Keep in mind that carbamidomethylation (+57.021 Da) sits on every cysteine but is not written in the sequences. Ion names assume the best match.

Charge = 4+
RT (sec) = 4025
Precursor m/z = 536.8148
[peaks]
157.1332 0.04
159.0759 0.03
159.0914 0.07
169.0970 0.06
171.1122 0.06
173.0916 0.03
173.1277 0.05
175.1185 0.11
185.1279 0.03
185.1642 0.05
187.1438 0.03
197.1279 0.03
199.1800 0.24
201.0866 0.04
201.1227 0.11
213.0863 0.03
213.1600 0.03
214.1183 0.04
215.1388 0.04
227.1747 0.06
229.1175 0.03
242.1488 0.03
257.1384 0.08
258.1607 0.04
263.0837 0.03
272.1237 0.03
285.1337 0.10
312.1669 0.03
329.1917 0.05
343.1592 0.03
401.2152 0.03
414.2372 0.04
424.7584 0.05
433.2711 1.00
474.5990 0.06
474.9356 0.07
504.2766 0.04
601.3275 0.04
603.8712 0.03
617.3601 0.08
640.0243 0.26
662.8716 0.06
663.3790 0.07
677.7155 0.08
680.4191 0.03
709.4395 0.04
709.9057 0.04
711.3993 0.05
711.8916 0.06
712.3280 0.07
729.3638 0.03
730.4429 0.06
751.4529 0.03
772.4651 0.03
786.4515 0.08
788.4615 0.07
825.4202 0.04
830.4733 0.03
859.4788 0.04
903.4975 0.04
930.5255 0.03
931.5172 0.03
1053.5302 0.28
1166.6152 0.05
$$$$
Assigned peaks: [(169.0970, "int PA"), (171.1122, "int IG"), (173.0916, "int AT"), (175.1185, "y_1"), (185.1642, "int VL-CO"), (199.1800, "a_2"), (201.1227, "int DI-CO"), (213.0863, "int PD"), (213.1600, "int VL"), (227.1747, "b_2"), (229.1175, "int DI"), (242.1488, "int IGA"), (312.1669, "y_3-NH3"), (329.1917, "y_3"), (424.7584, "y_8-NH3++"), (433.2711, "y_8++"), (603.8712, "y_11++"), (640.0243, "y_18+++"), (677.7155, "y_19+++"), (680.4191, "y_6-NH3"), (709.9057, "y_13++"), (751.4529, "y_7-NH3"), (830.4733, "b_16++")]
Peptide call: IIGATNRPDIIDPAVLRPGR
How sure: 90%
Alternative assignments: none
Molecular formula: C94H162N30O27; Error: +3.5 ppm; Bond coverage: 8 of 19

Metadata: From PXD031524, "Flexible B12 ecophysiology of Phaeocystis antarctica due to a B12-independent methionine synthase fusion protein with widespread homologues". Origin (species): Phaeocystis antarctica. The proteins underwent trypsin digestion. Instrument | Q Exactive.